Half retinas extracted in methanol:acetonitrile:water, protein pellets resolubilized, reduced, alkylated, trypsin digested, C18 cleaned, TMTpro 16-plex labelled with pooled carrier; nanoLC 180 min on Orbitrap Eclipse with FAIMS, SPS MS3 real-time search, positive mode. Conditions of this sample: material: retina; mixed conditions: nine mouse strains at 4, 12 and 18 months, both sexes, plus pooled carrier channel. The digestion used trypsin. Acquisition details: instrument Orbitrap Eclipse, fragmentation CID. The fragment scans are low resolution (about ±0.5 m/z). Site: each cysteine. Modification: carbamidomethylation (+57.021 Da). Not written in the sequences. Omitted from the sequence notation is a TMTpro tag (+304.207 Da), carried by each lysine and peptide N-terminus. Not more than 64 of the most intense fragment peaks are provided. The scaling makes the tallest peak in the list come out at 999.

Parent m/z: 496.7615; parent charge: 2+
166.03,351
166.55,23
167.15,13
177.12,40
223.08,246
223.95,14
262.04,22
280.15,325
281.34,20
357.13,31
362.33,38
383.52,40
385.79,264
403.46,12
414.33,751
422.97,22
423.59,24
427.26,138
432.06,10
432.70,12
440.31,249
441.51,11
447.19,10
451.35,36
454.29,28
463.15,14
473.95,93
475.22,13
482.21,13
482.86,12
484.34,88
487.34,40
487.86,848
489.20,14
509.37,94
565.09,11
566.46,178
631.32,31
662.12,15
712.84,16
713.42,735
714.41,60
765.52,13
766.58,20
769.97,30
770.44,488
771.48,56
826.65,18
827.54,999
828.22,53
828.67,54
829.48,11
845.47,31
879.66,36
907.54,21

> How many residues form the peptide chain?
Residue count: 7.

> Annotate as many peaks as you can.
827.54 is b6 | 487.86 is precursor-H2O^2 | 713.42 is b4 | 770.44 is b5 | 166.03 is y1 | 280.15 is y3 | 223.08 is y2 | 566.46 is b3 | 427.26 is y4 | 509.37 is b2 | 484.34 is y5 | 714.41 is b4 M+1 | 771.48 is b5 M+1 | 362.33 is b1 | 631.32 is y6

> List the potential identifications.
GFGFGGF
Match probability: 0.99

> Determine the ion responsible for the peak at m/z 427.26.
The signal at m/z 427.26 is annotated y4: the last 4 residues (FGGF), charge 1+.

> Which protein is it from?
Keratin, type II cytoskeletal 1b (Krt77, Q6IFZ6), residues 124 to 130 (shared; other genes: 1).

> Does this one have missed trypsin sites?
No.

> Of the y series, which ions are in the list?
y1, y2, y3, y4, y5 and y6.